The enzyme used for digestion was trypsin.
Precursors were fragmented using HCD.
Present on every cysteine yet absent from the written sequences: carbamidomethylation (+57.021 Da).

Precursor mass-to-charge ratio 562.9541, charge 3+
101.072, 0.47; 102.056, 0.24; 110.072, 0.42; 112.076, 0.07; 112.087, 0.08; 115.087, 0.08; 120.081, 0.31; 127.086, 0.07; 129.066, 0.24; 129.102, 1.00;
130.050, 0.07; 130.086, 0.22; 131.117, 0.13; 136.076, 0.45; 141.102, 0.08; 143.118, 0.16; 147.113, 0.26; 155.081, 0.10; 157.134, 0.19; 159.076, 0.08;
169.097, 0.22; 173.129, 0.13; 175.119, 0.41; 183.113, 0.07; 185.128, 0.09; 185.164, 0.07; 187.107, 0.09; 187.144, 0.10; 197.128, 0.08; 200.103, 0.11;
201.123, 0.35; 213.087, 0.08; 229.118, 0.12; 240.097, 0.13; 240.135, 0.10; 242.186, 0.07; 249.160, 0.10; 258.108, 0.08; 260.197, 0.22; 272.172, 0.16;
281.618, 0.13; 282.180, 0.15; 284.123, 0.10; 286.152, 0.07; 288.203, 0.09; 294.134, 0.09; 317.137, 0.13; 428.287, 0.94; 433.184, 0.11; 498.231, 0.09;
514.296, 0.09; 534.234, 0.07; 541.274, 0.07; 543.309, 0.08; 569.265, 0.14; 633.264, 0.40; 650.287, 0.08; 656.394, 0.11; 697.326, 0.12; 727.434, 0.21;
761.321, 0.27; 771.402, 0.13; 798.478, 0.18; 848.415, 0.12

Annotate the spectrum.
147.113 = y1 +K, 260.197 = y2 +L, 428.287 = y4 +PA, 543.309 = y5 +D, 656.394 = y6 +L, 727.434 = y7 +A, 798.478 = y8 +A, 286.152 = b2 +RE, 433.184 = b3 +M[Oxidation], 281.618 = b4^2+ +E, 633.264 = b5 +A, 317.137 = b5^2+, 761.321 = b6 +Q, 129.102 = y1-H2O, 130.086 = y1-NH3, 242.186 = y2-H2O, 498.231 = b4-CH4SO, 569.265 = b5-CH4SO, 697.326 = b6-CH4SO, 282.180 = PAL internal, 284.123 = DPA internal, 101.072 = immonium Q, 102.056 = immonium E, 112.087 = immonium R-NH3

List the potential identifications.
* REM[Oxidation]EAQQAALDPALK | very high

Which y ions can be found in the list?
y1, y2, y4, y5, y6, y7 and y8.

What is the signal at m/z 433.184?
For m/z 433.184, the assignment is b3: the first 3 residues (REM), charge 1+.